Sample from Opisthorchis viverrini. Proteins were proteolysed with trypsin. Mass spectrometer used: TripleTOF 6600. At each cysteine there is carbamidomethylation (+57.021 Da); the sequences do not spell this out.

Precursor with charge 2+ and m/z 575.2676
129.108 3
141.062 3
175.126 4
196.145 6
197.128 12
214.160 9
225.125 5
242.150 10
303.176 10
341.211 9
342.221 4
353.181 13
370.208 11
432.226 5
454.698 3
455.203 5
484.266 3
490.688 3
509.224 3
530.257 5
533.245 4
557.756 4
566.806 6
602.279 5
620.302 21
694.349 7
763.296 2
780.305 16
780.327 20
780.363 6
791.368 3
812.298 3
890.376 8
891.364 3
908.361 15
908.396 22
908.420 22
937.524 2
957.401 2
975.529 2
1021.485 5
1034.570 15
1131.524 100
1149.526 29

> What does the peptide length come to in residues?
9 amino acid residues.

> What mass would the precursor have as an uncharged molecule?
Using (m/z − 1.00728) × 2, the mass is 1148.521 Da.

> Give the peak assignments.
y2 +QR (303.176), y3 +E (432.226), y5 +ST (620.302), y6 +C (780.327), y7 +Q (908.396), y7++ (454.698), y8 +L (1021.485), b2 +QL (242.150), b3 +Q (370.208), b4 +C (530.257), y5-H2O (602.279), y6-NH3 (763.296), y7-H2O (890.376), y7-NH3 (891.364), b2-NH3 (225.125), b3-NH3 (353.181), b8-H2O (957.401), a2 (214.160), a3 (342.221), precursor (1149.526)

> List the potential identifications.
* QLQCSTEQR (confidence 99%)

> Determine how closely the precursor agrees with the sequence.
Using the theoretical m/z of 575.2695, one obtains an error of -3.3 ppm.